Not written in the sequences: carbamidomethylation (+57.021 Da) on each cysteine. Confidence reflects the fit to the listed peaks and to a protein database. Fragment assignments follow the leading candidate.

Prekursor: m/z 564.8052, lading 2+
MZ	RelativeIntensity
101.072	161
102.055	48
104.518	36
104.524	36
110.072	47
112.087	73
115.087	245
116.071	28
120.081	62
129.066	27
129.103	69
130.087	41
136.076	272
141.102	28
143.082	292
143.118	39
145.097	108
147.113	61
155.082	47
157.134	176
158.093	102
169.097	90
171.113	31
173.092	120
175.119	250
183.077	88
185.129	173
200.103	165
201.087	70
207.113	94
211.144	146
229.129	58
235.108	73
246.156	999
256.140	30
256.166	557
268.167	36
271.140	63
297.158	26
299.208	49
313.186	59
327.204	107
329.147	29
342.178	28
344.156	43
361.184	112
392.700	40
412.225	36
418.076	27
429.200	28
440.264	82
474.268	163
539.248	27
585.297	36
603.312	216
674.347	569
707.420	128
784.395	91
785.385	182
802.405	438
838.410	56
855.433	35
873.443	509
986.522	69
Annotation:
immonium Q: 101.072
immonium E: 102.055
immonium R-NH3: 112.087
a2: 115.087
b2: 143.082
int(AL-CO): 157.134
y1-NH3: 158.093
int(AE-CO): 173.092
y1: 175.119
int(AE-H2O): 183.077
int(AL): 185.129
int(AQ): 200.103
int(AE): 201.087
y2-NH3: 229.129
y2: 246.156
b3: 256.166
int(AQA): 271.140
a4: 299.208
int(LAQ): 313.186
b4: 327.204
int(QAE): 329.147
y3-NH3: 344.156
y3: 361.184
y7-H2O++: 392.700
int(AELD): 429.200
y4: 474.268
y5-H2O: 585.297
y5: 603.312
y6: 674.347
y7-H2O: 784.395
y7-NH3: 785.385
y7: 802.405
y8-H2O: 855.433
y8: 873.443
y9: 986.522
Peptide call: AALAQAELDAR (confidence 0.99)
Calculated mass: 1127.5935 Da
Precursor error: +2.1 ppm
Matched intensity: 78%
Protein match: Phenylalanine--tRNA ligase alpha subunit (pheS, Q7WKR5)
Species: Bordetella bronchiseptica
Measured neutral mass: 1127.596 Da
Order not fixed by the main ion series: none

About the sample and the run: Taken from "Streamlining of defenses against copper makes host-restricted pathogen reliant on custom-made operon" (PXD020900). This sample is of Bordetella bronchiseptica origin. Experimental condition: material: cells; medium: Stainer-Scholte medium. Proteins were subjected to digestion with trypsin. Measurements were performed with Q Exactive as the instrument.